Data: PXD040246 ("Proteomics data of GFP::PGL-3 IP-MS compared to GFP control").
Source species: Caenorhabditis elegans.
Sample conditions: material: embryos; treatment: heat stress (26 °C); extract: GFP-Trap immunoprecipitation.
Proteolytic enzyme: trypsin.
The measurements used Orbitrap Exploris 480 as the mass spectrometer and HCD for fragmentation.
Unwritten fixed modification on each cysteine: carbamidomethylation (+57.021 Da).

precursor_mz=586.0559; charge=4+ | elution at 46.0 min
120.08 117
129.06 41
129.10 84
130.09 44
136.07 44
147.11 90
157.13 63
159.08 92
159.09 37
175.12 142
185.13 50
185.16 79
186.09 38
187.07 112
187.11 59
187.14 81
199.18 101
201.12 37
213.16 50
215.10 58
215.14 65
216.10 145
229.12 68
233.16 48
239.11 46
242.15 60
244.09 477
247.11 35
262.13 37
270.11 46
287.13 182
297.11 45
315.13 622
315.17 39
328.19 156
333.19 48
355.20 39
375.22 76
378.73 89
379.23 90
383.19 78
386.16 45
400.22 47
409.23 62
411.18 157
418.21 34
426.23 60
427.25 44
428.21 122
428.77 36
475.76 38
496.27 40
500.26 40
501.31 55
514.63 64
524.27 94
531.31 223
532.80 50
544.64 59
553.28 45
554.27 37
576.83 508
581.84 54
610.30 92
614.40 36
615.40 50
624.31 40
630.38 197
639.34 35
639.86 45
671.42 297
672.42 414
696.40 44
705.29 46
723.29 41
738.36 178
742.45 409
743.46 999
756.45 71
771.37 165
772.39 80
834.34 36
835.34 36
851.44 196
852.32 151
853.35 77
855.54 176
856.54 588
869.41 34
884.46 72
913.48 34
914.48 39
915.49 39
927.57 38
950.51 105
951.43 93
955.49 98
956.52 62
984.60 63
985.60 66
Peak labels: y1 = 175.12; a2 = 215.14; y3 = 409.23; y7(2+) = 426.23; y8(2+) = 475.76; y10(2+) = 581.84; y5 = 610.30; b7-H2O = 705.29; b7 = 723.29; y6 = 738.36; b8-H2O = 834.34; b8-H2O iso1 = 835.34; y7 = 851.44; y17-H2O(2+) = 915.49; y8 = 950.51; b9 = 951.43
Interpretation: ELHNGGDEVLDVLVIQSNPHR
Match confidence: 90%
Chemical formula: C100H161N31O34
Calculated mass: 2340.1822 Da
Mass error: +5.2 ppm
Share of listed intensity explained: 12%
Bond coverage: 9 of 20
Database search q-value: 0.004
Source protein: WD_REPEATS_REGION domain-containing protein (CELE_Y111B2A.12, E0R7L2)
Order taken from the database: E1-D7, E8-V9, L10-D11, V12-L13, S17-N18, P19-H20